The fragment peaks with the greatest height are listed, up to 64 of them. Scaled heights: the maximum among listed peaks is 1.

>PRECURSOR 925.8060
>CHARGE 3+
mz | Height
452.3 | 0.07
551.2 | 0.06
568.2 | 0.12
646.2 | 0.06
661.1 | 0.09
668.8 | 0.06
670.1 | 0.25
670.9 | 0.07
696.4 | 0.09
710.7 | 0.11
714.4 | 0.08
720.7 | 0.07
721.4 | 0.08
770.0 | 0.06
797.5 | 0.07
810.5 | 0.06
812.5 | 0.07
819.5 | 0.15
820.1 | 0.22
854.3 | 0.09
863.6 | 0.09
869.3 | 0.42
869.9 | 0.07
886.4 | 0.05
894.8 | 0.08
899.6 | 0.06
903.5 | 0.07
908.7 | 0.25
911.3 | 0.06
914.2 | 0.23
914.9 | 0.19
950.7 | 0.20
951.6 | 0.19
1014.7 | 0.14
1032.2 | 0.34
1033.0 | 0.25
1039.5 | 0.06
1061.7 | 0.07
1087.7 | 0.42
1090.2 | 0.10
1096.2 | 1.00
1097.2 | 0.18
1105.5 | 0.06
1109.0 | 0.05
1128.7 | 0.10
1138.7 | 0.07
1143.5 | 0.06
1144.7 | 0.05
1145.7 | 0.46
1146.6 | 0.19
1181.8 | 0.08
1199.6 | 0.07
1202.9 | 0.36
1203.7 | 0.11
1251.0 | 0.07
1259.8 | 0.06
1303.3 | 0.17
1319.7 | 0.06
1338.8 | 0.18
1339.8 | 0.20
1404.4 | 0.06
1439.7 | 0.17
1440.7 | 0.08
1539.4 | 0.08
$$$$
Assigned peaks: 452.3 -> y4-H2O, 568.2 -> b6-NH3, 670.1 -> y13 2+, 696.4 -> b7-NH3, 770.0 -> y15 2+, 810.5 -> y16-H2O 2+, 812.5 -> y8, 819.5 -> y16 2+, 869.3 -> y17 2+ or y24 3+, 950.7 -> y18 2+, 1032.2 -> y19 2+, 1039.5 -> b9, 1096.2 -> y20 2+, 1138.7 -> b10, 1145.7 -> y21 2+, 1202.9 -> y22 2+, 1259.8 -> y23 2+, 1303.3 -> y24 2+, 1319.7 -> b12-NH3, 1338.8 -> y13, 1439.7 -> y14, 1440.7 -> y14 M+1
Best hit: GLSNNVQYYVVVTPVDSQGVEGHVSK [99%]
Mods: none; Calculated monoisotopic mass: 2774.3875 Da; Share of listed intensity explained: 49%; Residues the ladder does not order: G1-L2, P14-Q18, G19-K26

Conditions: Species in the dataset: Bathymodiolus thermophilus and Bathymodiolus azoricus. Recorded for this sample: material: gill tissue. The digesting enzyme was trypsin. Fragment tolerance: 0.5 m/z.